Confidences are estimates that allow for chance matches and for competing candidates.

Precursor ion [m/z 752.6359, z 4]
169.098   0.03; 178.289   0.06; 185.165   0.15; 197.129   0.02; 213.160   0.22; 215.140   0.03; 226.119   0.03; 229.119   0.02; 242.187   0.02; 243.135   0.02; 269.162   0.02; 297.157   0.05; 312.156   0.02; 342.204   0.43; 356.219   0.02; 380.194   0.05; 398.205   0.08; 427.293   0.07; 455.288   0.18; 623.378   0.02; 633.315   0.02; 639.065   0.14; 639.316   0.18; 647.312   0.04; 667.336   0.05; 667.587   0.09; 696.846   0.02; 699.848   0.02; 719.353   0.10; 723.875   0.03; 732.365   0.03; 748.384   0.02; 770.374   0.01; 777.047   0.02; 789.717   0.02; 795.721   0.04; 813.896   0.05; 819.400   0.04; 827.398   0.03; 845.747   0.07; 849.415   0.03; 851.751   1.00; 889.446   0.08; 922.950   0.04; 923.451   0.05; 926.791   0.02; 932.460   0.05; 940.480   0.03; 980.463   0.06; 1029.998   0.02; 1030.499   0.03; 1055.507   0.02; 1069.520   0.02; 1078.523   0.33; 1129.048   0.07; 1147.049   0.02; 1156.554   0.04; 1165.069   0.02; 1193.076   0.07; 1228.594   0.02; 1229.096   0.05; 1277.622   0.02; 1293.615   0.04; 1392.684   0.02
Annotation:
633.32	y(6)
770.37	y(7) +H
827.40	y(8) +G
940.48	y(9) +I
1055.51	y(10) +D
1156.55	y(11) +T
1293.62	y(12) +H
647.31	y(12)^2+
1392.68	y(13) +V
696.85	y(13)^2+
732.37	y(14)^2+ +A
813.90	y(15)^2+ +Y
849.42	y(16)^2+ +A
922.95	y(17)^2+ +F
980.46	y(18)^2+ +D
1030.00	y(19)^2+ +V
1078.52	y(20)^2+ +P
719.35	y(20)^3+
1129.05	y(21)^2+ +T
1193.08	y(23)^2+ +GA
795.72	y(23)^3+
1228.59	y(24)^2+ +A
819.40	y(24)^3+
851.75	y(25)^3+ +P
889.45	y(26)^3+ +L
667.34	y(26)^4+
932.46	y(27)^3+ +E
213.16	b(2) +IV
342.20	b(3) +E
455.29	b(4) +L
623.38	b(6) +PA
923.45	y(9)-NH3
1069.52	y(20)-H2O^2+
185.17	a(2)
427.29	a(4)
748.38	parent-NH3^4+
169.10	int PA
197.13	int PV
215.14	int EL-CO
226.12	int PAG
229.12	int VE
243.14	int EL
297.16	int PAGA
312.16	int PVD
398.21	int PAGAT
667.59	y(26)^4+ 13C
1030.50	y(19)^2+ 13C
1229.10	y(24)^2+ 13C
Top hit: IVELPAGATPVDFAYAVHTDIGHAC(cam)VGAR (almost certain)
Mods: carbamidomethylation on C25
Theoretical neutral mass: 3006.5022 Da
Matched intensity: 85%
Backbone bonds with an ion: 21 of 28
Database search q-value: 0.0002
From protein: Guanosine-3',5'-bis(diphosphate) 3'-pyrophosphohydrolase (spoT, P0AG25)

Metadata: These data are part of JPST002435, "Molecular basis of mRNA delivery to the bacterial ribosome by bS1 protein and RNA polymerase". The sample material stems from Escherichia coli. Sample details: fraction: peptide SEC fraction 6. The digesting enzyme was trypsin. Peptides were fragmented with HCD and the spectra were recorded on Orbitrap Fusion Lumos.